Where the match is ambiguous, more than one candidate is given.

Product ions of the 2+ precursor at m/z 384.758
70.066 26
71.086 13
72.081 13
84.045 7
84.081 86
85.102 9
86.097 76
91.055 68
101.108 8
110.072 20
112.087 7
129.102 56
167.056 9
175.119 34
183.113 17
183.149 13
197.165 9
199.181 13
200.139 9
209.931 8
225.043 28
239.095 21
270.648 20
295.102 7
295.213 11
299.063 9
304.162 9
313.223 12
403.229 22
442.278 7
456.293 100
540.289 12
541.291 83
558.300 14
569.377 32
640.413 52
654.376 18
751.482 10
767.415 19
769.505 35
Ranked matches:
1. KAIPAIR [firm]
Modified residues: none | Molecular formula: C35H65N11O8 | Calculated mass: 767.5018 Da | Share of listed intensity explained: 46% | Backbone bonds with an ion: 4 of 6 | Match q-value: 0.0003 | Organism: Nitrososphaera viennensis | Observed mass: 767.501 Da | Residues the ladder does not order: P4-I6
Peaks accounted for:
70.066 26 imm P
71.086 13 ?
72.081 13 ?
84.045 7 ?
84.081 86 imm K-NH3
85.102 9 ?
86.097 76 imm L/I
91.055 68 ?
101.108 8 a1
110.072 20 ?
112.087 7 imm R-NH3
129.102 56 ?
167.056 9 ?
175.119 34 y1
183.113 17 b2-NH3
183.149 13 ?
197.165 9 ?
199.181 13 ?
200.139 9 b2
209.931 8 ?
225.043 28 ?
239.095 21 ?
270.648 20 ?
295.102 7 ?
295.213 11 b3-H2O
299.063 9 ?
304.162 9 ?
313.223 12 b3
403.229 22 ?
442.278 7 ?
456.293 100 y4
540.289 12 ?
541.291 83 ?
558.300 14 ?
569.377 32 y5
640.413 52 y6
654.376 18 ?
751.482 10 ?
767.415 19 ?
769.505 35 ?

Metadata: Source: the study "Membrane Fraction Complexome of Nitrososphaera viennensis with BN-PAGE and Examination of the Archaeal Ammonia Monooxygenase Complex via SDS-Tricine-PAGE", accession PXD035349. The sample was prepared from Nitrososphaera viennensis EN76. Recorded for this sample: strain: EN76; material: membrane fraction; medium: freshwater medium with ammonium chloride and pyruvate; setting: continuous bioreactor culture; extract: n-dodecyl-beta-D-maltoside solubilised membrane proteins, gel bands. Proteins were proteolysed with trypsin. Instrument: Q Exactive HF. Fragment m/z values are singly charged equivalents where a charge could be assigned, and as recorded otherwise.